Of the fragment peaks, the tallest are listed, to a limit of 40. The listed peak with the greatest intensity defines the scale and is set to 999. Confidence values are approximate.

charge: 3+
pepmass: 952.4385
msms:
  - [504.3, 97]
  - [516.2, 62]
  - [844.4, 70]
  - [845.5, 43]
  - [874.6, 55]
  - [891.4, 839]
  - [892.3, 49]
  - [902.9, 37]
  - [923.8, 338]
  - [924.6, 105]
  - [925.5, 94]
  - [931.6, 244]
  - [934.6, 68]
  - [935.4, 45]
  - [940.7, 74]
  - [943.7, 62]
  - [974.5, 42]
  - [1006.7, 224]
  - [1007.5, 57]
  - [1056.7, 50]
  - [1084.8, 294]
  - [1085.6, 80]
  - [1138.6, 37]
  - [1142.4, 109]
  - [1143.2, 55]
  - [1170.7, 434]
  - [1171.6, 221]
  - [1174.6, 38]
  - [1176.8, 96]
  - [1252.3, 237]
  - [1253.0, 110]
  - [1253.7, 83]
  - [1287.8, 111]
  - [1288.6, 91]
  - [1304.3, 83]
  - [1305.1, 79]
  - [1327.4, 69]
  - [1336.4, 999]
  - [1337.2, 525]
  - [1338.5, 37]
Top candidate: SPPAYGDGVYTM[+15.9949]AGQNRPNPFDISER
Probability correct: 90%
Molecular formula: C123H183N35O42S; Mass error: -1.5 ppm; Bonds covered: 10 of 25; Precursor neutral mass: 2854.294 Da; Residues whose order the peaks leave open: G8-V9, Y10-T11, M12-D22, I23-R26
Peak identities:
504.3	y4
516.2	b5
844.4	b9
874.6	y15^2+
891.4	b17^2+ or y24^3+
923.8	y25^3+
1006.7	y17^2+
1084.8	y19^2+
1142.4	y20^2+
1170.7	y21^2+
1176.8	b22^2+
1252.3	y22^2+
1287.8	y23^2+
1336.4	y24^2+

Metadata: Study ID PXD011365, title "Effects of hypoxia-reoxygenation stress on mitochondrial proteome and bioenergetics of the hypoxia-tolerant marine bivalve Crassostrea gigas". In terms of species, the sample is from Magallana gigas. Sample conditions: material: gill mitochondria; extract: phosphoprotein-enriched mitochondrial proteins. Digestion was done with trypsin. Fragments were measured at unit resolution, so match them within 0.5 m/z.